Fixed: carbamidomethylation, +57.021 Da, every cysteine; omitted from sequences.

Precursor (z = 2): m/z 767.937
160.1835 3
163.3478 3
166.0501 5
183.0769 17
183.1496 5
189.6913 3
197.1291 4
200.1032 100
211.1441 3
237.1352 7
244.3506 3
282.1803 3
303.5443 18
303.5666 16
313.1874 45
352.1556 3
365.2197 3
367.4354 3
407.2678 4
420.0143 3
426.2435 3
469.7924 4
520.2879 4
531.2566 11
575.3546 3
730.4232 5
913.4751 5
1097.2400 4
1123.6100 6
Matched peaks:
mz,ion
531.2566,y_4
913.4751,y_8
1123.6100,y_10 +PL
200.1032,b_2 +AQ
313.1874,b_3 +L
183.0769,b_2-NH3
183.1496,int. PL-CO
197.1291,int. VP
211.1441,int. PL
237.1352,int. VH
407.2678,int. VPLP
520.2879,int. PVSVH
Candidates, best first:
  AQLVPLPVSVHVEF	fair

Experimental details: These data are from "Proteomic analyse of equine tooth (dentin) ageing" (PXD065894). Sampled organism(s): Equus caballus. The sample: material: dentin. Proteins were digested with trypsin. Mass spectrometer used: Q Exactive HF.